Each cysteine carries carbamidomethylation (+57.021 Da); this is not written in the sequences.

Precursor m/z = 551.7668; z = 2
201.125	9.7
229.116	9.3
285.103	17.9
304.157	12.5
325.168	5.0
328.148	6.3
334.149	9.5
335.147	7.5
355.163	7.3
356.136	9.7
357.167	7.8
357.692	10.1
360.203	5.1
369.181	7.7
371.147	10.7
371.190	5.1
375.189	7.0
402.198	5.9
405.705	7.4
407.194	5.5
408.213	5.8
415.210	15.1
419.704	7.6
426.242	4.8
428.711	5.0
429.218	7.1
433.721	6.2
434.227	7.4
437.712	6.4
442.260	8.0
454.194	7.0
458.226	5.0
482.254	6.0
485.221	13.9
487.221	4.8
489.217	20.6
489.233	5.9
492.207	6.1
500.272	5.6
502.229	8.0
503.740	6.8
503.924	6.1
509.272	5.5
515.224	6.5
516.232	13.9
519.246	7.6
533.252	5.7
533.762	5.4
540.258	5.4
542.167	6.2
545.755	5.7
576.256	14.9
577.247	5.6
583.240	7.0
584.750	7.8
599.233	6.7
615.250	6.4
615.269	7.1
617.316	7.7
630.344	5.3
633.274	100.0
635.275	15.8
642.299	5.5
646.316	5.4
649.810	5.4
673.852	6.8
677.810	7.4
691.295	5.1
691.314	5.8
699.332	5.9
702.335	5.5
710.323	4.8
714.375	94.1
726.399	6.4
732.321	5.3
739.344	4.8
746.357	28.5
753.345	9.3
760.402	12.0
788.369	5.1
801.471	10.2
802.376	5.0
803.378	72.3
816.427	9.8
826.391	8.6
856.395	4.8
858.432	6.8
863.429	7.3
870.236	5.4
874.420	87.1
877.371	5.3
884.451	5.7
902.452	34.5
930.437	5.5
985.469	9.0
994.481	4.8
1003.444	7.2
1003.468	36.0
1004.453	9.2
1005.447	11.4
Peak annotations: 335.147 [y2 +CR] | 489.217 [y4 +GP] | 576.256 [y5 +S] | 633.274 [y6 +G] | 746.357 [y7 +L] | 803.378 [y8 +G] | 402.198 [y8++] | 874.420 [y9 +A] | 437.712 [y9++] | 1003.468 [y10 +E] | 502.229 [y10++] | 229.116 [b2 +VE] | 615.269 [y6-H2O] | 856.395 [y9-H2O] | 428.711 [y9-H2O++] | 985.469 [y10-H2O] | 509.272 [b6-H2O] | 201.125 [a2] | 371.190 [internal EAGL]
Top hit: VEAGLGSGPCR - high, 99%
Chemical formula: C44H75N15O16S | Precursor error: -4.2 ppm | Cleavages seen: 8 of 10 | Observed mass: 1101.519 Da | Order not shown by the fragments: G8-P9, C10-R11

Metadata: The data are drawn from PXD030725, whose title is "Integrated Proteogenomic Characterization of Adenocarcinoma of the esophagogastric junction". The sample originates from Homo sapiens. Recorded for this sample: material: esophagogastric junction tissue. Proteins were subjected to digestion with trypsin. Which instrument? autoflex.